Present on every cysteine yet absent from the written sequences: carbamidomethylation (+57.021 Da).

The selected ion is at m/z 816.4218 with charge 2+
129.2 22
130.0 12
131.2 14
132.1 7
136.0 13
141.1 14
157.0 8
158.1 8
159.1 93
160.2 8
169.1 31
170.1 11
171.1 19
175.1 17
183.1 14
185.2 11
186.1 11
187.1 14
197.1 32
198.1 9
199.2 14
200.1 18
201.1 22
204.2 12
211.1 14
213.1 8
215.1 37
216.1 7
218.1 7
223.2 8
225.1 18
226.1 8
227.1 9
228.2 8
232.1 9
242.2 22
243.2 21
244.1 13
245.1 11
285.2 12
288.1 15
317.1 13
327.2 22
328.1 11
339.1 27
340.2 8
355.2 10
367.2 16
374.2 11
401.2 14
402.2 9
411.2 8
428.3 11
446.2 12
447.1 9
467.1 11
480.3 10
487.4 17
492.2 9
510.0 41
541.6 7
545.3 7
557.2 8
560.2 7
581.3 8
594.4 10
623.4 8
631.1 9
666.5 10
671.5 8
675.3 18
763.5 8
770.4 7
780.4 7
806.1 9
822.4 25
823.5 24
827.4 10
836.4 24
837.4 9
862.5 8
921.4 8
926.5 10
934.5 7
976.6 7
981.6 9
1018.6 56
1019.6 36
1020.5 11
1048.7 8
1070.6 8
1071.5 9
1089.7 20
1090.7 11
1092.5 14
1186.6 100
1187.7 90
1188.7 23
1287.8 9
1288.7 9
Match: GTWTPAPVFGMIAQR (99%)
Formula: C75H114N20O19S
Monoisotopic mass: 1630.8290 Da
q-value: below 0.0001
Source protein: Phosphoribosylformylglycinamidine cyclo-ligase (purM, A0R4D8)
Position in protein: 280-294
Organism: Mycolicibacterium smegmatis
Observed mass: 1630.829 Da
Labelled peaks: 175.1 = y1 +R | 374.2 = y3 +AQ | 487.4 = y4 +I | 675.3 = y6 +GM | 822.4 = y7 +F | 921.4 = y8 +V | 1018.6 = y9 +P | 510.0 = y9(2+) | 1089.7 = y10 +A | 545.3 = y10(2+) | 1186.6 = y11 +P | 1287.8 = y12 +T | 446.2 = b4 | 157.0 = y1-H2O | 158.1 = y1-NH3 | 285.2 = y2-H2O | 141.1 = b2-H2O | 327.2 = b3-H2O | 428.3 = b4-H2O | 131.2 = a2 | 317.1 = a3 | 1019.6 = y9 iso1 | 1090.7 = y10 iso1 | 1187.7 = y11 iso1

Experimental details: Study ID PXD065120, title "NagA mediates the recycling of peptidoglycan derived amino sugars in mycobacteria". The sample was obtained from Mycolicibacterium smegmatis. The sample: material: whole cells; medium: Middlebrook 7H9; time: mid-exponential phase (OD600 0.8); genotype: wild type. Protein digestion was performed with trypsin. Data acquired on Orbitrap Fusion. Fragment m/z values are accurate only to about 0.5.